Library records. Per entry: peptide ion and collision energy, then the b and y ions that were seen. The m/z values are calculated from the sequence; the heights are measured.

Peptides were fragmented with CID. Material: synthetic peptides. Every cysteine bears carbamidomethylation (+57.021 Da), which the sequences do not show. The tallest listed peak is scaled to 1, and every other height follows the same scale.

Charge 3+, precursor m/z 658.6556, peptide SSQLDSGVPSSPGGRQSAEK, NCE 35
276.155 = 0.02 y2
281.645 = 0.01 y5++
303.130 = 0.06 b3
347.193 = 0.03 y3
388.206 = 0.03 y7++
416.214 = 0.12 b4
434.225 = 0.01 y4
465.244 = 0.03 y9++
508.760 = 0.03 y10++
531.241 = 0.14 b5
552.276 = 0.04 y11++
562.283 = 0.01 y5
600.802 = 1.00 y12++
618.273 = 0.09 b6
650.336 = 0.27 y13++
675.294 = 0.03 b7
678.847 = 0.24 y14++
706.842 = 0.01 b15++
718.384 = 0.01 y6
722.363 = 0.42 y15++
770.871 = 0.03 b16++
774.363 = 0.23 b8
775.406 = 0.10 y7
779.876 = 0.93 y16++
832.427 = 0.01 y8
836.418 = 0.56 y17++
849.906 = 0.02 b18++
871.416 = 0.02 b9
900.448 = 0.10 y18++
914.427 = 0.03 b19++
929.480 = 0.01 y9
943.964 = 0.01 y19++
958.448 = 0.01 b10
1016.512 = 0.01 y10
1045.480 = 0.03 b11
1103.544 = 0.01 y11
1142.532 = 0.01 b12

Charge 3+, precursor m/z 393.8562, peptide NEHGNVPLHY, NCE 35
160.074 = 0.01 y2++
182.081 = 0.02 y1
191.079 = 0.01 b3++
244.093 = 0.01 b2
265.142 = 0.57 y4++
276.612 = 0.02 b5++
314.676 = 0.03 y5++
319.140 = 0.02 y2
326.146 = 0.38 b6++
374.672 = 0.13 b7++
381.152 = 0.01 b3
400.208 = 0.01 y7++
431.214 = 0.01 b8++
432.224 = 0.06 y3
438.173 = 0.01 b4
468.738 = 0.04 y8++
499.744 = 0.03 b9++
529.277 = 1.00 y4
533.259 = 0.04 y9++
552.216 = 0.10 b5
628.345 = 0.01 y5
651.284 = 0.16 b6
799.410 = 0.01 y7
861.421 = 0.01 b8

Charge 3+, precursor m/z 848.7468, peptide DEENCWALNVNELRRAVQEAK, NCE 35
245.077 = 0.03 b2
323.182 = 0.01 y6++
347.193 = 0.01 y3
374.119 = 0.05 b3
401.233 = 0.01 y7++
475.251 = 0.02 y4
479.283 = 0.01 y8++
488.162 = 0.06 b4
535.825 = 0.07 y9++
574.320 = 0.02 y5
600.346 = 0.03 y10++
645.357 = 0.04 y6
648.193 = 0.12 b5
657.368 = 0.11 y11++
706.902 = 0.06 y12++
763.924 = 0.38 y13++
801.458 = 0.08 y7
820.466 = 0.69 y14++
855.984 = 0.33 y15++
872.391 = 0.02 b14++
905.309 = 0.05 b7
949.024 = 1.00 y16++
950.442 = 0.39 b15++
957.559 = 0.04 y8
985.961 = 0.03 b16++
1018.393 = 0.05 b8
1029.039 = 0.70 y17++
1035.495 = 0.05 b17++
1070.643 = 0.03 y9
1086.061 = 0.80 y18++
1099.524 = 0.05 b18++
1132.436 = 0.01 b9
1150.582 = 0.51 y19++
1164.045 = 0.68 b19++
1199.564 = 0.19 b20++
1199.686 = 0.19 y10
1231.505 = 0.01 b10
1313.728 = 0.01 y11
1345.548 = 0.01 b11
1412.797 = 0.01 y12
1474.590 = 0.01 b12
1526.840 = 0.01 y13
1587.674 = 0.01 b13
1639.924 = 0.01 y14

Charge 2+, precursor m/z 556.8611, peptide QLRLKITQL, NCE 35
242.150 = 0.40 b2
256.171 = 0.01 b4++
260.160 = 0.18 y2
320.219 = 0.01 b5++
358.239 = 0.01 y6++
361.208 = 0.33 y3
376.761 = 0.04 b6++
398.251 = 0.14 b3
427.285 = 0.10 b7++
436.290 = 0.05 y7++
474.292 = 0.98 y4
491.314 = 0.66 b8++
511.335 = 0.24 b4
602.387 = 0.07 y5
639.430 = 0.55 b5
715.471 = 0.08 y6
752.514 = 1.00 b6
853.562 = 0.41 b7
871.572 = 0.08 y7
981.620 = 0.03 b8
984.656 = 0.01 y8

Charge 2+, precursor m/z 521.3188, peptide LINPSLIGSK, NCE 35
227.175 = 0.29 b2
234.145 = 0.01 y2
291.166 = 0.03 y3
341.218 = 0.24 b3
351.213 = 0.01 y7++
404.250 = 0.01 y4
408.235 = 0.29 y8++
438.271 = 0.01 b4
464.777 = 0.03 y9++
517.334 = 0.01 y5
525.303 = 0.01 b5
604.366 = 0.01 y6
638.387 = 0.01 b6
701.419 = 0.47 y7
751.471 = 0.02 b7
808.493 = 0.01 b8
815.462 = 1.00 y8
895.525 = 0.01 b9
928.546 = 0.01 y9

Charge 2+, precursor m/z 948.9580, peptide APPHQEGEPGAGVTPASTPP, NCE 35
314.171 = 0.03 y3
401.203 = 0.01 y4
403.209 = 0.02 b4
472.240 = 0.15 y5
531.267 = 0.02 b5
564.757 = 0.01 b12++
569.293 = 0.22 y6
614.291 = 0.06 b13++
660.310 = 0.08 b6
670.341 = 0.20 y7
713.341 = 0.14 b15++
717.331 = 0.06 b7
748.860 = 0.15 b16++
769.409 = 0.02 y8
792.376 = 0.04 b17++
816.387 = 0.01 y17++
826.430 = 0.09 y9
842.900 = 0.71 b18++
846.374 = 0.81 b8
864.913 = 0.27 y18++
891.426 = 0.81 b19++
897.468 = 0.06 y10
913.439 = 0.03 y19++
943.427 = 0.02 b9
954.489 = 0.03 y11
1000.448 = 0.03 b10
1051.542 = 0.76 y12
1071.485 = 0.18 b11
1128.507 = 0.03 b12
1180.584 = 0.02 y13
1227.575 = 0.36 b13
1237.606 = 0.07 y14
1328.623 = 0.45 b14
1425.676 = 0.38 b15
1494.707 = 0.05 y16
1496.713 = 0.11 b16
1583.745 = 0.11 b17
1631.766 = 0.01 y17
1684.792 = 1.00 b18
1728.819 = 0.01 y18

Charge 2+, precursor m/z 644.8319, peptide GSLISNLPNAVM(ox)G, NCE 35
223.075 = 0.09 y2
258.145 = 0.04 b3
322.143 = 0.05 y3
371.229 = 0.18 b4
393.180 = 0.03 y4
458.261 = 0.04 b5
507.223 = 0.04 y5
572.304 = 0.23 b6
604.276 = 1.00 y6
685.388 = 0.43 b7
717.360 = 0.32 y7
782.441 = 0.02 b8
831.403 = 0.07 y8
896.484 = 0.04 b9
918.435 = 0.60 y9
967.521 = 0.07 b10
1031.519 = 0.05 y10
1066.589 = 0.21 b11
1231.635 = 0.01 y12

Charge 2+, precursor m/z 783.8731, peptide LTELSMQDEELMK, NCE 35
278.153 = 0.05 y2
344.182 = 0.14 b3
382.678 = 0.01 y6++
391.237 = 0.09 y3
446.708 = 0.01 y7++
457.266 = 0.11 b4
512.228 = 0.02 y8++
520.280 = 0.10 y4
544.298 = 0.11 b5
555.744 = 0.05 y9++
612.286 = 0.07 y10++
649.323 = 0.10 y5
675.338 = 0.08 b6
676.807 = 0.16 y11++
727.331 = 0.07 y12++
764.349 = 0.32 y6
803.397 = 0.05 b7
892.408 = 0.44 y7
918.424 = 0.07 b8
1023.449 = 0.51 y8
1047.466 = 0.05 b9
1110.481 = 1.00 y9
1176.509 = 0.07 b10
1223.565 = 0.29 y10
1289.593 = 0.08 b11
1352.607 = 0.13 y11
1420.633 = 0.11 b12
1453.655 = 0.01 y12

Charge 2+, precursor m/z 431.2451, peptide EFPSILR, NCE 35
175.119 = 0.06 y1
244.663 = 0.01 y4++
277.118 = 0.09 b2
288.203 = 0.33 y2
293.190 = 1.00 y5++
374.171 = 0.01 b3
401.287 = 0.04 y3
461.203 = 0.01 b4
488.319 = 0.09 y4
574.287 = 0.01 b5
585.372 = 0.32 y5
687.371 = 0.01 b6
732.440 = 0.01 y6